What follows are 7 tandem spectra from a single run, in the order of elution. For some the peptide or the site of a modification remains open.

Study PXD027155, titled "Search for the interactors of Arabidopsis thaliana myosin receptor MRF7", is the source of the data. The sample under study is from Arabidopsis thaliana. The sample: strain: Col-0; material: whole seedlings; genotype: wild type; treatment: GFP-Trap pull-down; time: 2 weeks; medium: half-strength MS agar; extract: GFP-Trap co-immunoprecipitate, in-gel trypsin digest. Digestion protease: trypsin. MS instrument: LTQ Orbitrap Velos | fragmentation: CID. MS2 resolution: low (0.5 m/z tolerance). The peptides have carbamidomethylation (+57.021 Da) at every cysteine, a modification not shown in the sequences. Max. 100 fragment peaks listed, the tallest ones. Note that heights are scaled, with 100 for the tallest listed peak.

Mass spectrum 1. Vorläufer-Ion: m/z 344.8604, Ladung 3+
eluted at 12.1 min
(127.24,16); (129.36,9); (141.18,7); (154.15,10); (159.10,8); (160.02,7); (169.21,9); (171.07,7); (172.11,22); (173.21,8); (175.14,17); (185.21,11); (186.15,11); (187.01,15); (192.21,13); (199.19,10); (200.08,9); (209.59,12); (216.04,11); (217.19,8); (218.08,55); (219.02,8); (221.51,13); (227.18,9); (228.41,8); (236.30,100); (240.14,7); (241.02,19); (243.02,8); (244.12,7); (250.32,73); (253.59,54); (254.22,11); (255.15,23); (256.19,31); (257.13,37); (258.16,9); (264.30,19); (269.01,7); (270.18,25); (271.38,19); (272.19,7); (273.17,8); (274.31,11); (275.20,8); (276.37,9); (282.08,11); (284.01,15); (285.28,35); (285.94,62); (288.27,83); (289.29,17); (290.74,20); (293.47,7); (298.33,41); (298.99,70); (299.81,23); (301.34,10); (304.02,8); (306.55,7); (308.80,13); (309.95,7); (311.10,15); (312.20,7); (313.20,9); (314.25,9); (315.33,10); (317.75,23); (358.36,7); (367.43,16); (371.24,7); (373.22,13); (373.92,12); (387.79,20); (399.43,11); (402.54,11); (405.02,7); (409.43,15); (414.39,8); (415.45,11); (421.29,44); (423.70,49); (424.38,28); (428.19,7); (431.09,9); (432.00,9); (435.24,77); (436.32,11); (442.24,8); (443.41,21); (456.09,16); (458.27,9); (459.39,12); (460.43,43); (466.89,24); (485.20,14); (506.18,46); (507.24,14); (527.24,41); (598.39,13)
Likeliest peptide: IREGAAM(+15.99)IR [very strong, 99%]
Annotated peaks:
  175.14 y1+
  218.08 y3++
  253.59 y4++
  264.30 b5++
  270.18 b2+ or y2-H2O+
  288.27 y2+
  317.75 y6++
  371.24 a3+
  373.22 b7++ or y7-H2O++
  435.24 y3+
  436.32 y3+ M+1
  460.43 y8++
  506.18 y4+
  507.24 y4+ M+1
  527.24 b5+
  598.39 b6+

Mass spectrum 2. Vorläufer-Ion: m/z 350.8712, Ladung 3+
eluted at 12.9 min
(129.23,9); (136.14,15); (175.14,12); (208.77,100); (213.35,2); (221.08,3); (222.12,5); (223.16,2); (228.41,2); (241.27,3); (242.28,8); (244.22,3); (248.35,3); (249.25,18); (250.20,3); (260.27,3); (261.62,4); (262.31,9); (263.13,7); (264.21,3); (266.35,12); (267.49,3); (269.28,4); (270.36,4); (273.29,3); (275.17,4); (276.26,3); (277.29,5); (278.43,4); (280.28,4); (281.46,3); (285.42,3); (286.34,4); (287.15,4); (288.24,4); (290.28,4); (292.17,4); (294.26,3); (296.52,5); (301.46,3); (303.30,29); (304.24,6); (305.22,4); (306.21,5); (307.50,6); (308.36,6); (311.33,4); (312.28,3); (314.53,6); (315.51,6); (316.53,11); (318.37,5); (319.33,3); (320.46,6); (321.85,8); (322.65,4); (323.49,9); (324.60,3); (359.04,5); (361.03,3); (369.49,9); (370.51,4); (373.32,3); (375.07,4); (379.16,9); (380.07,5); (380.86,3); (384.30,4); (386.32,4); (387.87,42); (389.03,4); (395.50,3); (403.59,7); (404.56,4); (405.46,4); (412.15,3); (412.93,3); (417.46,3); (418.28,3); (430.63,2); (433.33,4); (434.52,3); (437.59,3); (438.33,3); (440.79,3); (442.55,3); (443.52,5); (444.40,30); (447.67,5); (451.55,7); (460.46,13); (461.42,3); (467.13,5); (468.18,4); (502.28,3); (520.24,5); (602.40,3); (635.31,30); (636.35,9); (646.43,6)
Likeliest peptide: YLKDDLKR [very strong, 99%]
Annotated peaks:
  136.14 immonium Y
  175.14 y1+
  208.77 y3++
  249.25 a2+
  266.35 y4++
  303.30 y2+
  387.87 y6++
  444.40 y7++
  635.31 b5+
  636.35 b5+ M+1
  646.43 y5+

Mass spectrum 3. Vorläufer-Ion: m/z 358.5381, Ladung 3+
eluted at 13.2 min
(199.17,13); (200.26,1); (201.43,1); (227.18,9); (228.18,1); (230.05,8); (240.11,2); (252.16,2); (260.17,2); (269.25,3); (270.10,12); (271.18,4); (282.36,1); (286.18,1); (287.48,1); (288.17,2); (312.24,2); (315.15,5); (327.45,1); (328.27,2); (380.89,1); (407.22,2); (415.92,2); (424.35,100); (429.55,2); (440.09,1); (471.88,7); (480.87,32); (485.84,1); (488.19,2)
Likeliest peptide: LISNEAASIR [strong, 90%]
Annotated peaks:
  199.17 a2+
  227.18 b2+
  270.10 y2-H2O+ or b5-H2O++
  424.35 y8++
  471.88 y9-H2O++
  480.87 y9++

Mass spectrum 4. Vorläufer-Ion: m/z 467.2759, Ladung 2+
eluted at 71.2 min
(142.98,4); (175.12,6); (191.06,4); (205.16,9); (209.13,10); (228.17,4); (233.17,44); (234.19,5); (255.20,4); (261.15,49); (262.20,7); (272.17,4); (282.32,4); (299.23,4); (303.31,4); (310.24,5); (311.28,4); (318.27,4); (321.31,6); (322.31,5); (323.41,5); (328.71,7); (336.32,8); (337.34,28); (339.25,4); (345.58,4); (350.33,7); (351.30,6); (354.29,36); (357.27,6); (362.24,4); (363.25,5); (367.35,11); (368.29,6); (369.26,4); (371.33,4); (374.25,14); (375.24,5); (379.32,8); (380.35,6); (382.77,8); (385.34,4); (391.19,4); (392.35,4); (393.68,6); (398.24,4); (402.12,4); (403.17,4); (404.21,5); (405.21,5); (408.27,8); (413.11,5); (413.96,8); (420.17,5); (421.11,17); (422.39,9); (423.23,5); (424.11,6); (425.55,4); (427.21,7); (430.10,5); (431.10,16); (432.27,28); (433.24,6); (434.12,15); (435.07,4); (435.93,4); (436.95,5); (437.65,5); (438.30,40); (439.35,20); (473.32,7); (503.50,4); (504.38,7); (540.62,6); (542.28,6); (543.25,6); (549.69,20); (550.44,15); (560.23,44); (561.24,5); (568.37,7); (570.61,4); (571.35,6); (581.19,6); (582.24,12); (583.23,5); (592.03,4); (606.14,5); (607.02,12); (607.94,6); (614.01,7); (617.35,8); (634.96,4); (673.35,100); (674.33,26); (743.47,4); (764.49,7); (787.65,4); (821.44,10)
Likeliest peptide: LFLEGLNK [moderate, 65%]; FLEIGNLK [very weak, 30%]
Annotated peaks under the best match:
  233.17 a2+
  261.15 y2+ or b2+
  337.34 y6++
  374.25 y3+ or b3+
  431.10 y4+
  560.23 y5+
  561.24 y5+ M+1
  673.35 y6+
  674.33 y6+ M+1

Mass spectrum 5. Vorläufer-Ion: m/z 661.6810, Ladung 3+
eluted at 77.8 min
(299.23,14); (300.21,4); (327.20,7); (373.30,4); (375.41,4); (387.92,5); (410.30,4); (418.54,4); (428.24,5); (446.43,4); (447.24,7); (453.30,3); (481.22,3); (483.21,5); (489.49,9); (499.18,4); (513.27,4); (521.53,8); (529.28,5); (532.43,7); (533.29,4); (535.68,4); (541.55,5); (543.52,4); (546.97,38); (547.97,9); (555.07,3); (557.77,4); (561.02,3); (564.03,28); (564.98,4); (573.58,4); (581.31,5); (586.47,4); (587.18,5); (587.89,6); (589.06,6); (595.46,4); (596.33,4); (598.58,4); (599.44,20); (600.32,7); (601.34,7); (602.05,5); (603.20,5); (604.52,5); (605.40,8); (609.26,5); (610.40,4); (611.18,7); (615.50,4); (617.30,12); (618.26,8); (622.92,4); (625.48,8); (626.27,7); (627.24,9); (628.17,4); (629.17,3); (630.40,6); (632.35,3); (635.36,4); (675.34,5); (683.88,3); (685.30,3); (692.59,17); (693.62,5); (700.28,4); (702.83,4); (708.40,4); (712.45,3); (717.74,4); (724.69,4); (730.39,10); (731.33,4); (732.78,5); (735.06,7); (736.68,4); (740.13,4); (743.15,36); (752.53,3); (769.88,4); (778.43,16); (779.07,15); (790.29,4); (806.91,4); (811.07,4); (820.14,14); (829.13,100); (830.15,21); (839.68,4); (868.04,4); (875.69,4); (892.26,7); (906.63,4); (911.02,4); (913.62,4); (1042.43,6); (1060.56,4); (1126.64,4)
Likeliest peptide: YYTATSVAPNGKPPEFLK [very strong, 99%]
Annotated peaks:
  299.23 a2+
  327.20 b2+
  428.24 b3+
  499.18 b4+
  564.03 y10++
  599.44 y11++
  627.24 b12++
  692.59 y13++
  730.39 y6+
  731.33 y6+ M+1
  743.15 y14++
  778.43 y15++
  820.14 y16-H2O++
  829.13 y16++
  1126.64 y10+

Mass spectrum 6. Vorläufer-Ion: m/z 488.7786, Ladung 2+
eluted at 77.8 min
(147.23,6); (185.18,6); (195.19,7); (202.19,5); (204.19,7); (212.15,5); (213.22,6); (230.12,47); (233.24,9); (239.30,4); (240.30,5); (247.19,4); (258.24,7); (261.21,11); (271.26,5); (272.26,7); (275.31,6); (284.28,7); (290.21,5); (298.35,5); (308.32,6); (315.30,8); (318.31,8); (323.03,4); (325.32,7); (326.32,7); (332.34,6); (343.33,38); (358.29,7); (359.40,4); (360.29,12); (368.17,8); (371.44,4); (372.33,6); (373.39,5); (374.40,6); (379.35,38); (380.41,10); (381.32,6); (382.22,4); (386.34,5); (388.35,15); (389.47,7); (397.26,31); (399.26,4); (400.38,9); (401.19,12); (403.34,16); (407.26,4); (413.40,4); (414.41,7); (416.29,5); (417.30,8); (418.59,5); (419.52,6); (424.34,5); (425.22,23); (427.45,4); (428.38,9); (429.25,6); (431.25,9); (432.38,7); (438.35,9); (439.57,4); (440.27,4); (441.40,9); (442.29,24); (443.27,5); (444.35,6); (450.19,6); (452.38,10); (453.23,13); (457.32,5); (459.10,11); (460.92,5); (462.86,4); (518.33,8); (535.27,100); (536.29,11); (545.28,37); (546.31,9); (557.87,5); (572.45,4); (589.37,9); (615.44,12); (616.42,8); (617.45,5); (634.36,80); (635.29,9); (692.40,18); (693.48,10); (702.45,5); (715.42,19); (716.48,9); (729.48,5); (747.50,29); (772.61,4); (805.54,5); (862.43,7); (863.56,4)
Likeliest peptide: DNLVFLQK [very strong, 99%]
Annotated peaks:
  147.23 y1+
  202.19 a2+
  212.15 b2-H2O+
  230.12 b2+
  258.24 y2-NH3+
  275.31 y2+
  315.30 a3+
  343.33 b3+
  388.35 y3+
  424.34 b4-H2O+
  425.22 b4-NH3+
  431.25 y7++
  442.29 b4+
  443.27 b4+ M+1
  518.33 y4-NH3+
  535.27 y4+
  536.29 y4+ M+1
  589.37 b5+
  634.36 y5+
  635.29 y5+ M+1
  702.45 b6+
  747.50 y6+

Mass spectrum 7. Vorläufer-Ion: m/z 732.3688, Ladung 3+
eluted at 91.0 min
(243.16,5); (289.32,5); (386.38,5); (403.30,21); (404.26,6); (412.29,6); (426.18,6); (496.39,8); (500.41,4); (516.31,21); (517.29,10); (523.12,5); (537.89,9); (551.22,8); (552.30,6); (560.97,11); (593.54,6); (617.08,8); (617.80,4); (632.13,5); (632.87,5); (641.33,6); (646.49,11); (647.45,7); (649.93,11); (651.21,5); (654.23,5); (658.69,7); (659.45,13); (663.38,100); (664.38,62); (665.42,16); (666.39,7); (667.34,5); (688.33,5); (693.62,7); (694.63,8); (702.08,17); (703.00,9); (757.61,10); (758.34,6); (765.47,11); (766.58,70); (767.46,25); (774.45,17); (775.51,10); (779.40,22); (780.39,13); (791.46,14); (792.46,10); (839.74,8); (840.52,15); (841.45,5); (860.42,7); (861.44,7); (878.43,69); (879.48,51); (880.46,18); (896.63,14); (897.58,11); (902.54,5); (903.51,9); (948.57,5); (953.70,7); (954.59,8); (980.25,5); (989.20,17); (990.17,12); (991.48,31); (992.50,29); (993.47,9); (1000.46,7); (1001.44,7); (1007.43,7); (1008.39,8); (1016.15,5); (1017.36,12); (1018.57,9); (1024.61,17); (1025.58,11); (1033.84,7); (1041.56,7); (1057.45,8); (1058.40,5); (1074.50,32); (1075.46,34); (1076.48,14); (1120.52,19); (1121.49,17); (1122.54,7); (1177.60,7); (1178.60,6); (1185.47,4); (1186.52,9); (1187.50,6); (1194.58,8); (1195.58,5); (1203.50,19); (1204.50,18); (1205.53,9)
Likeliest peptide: (+42.01)-MM(+15.99)WLCVIVILQDM(+15.99)GQKR [moderate, 70%]; (+42.01)-M(+15.99)MWLCVIVILQDM(+15.99)GQKR [very weak, 20%]
Annotated peaks under the best match:
  496.39 y8++
  860.42 y7-H2O+
  878.43 y7+
  991.48 y8+
  1203.50 y10+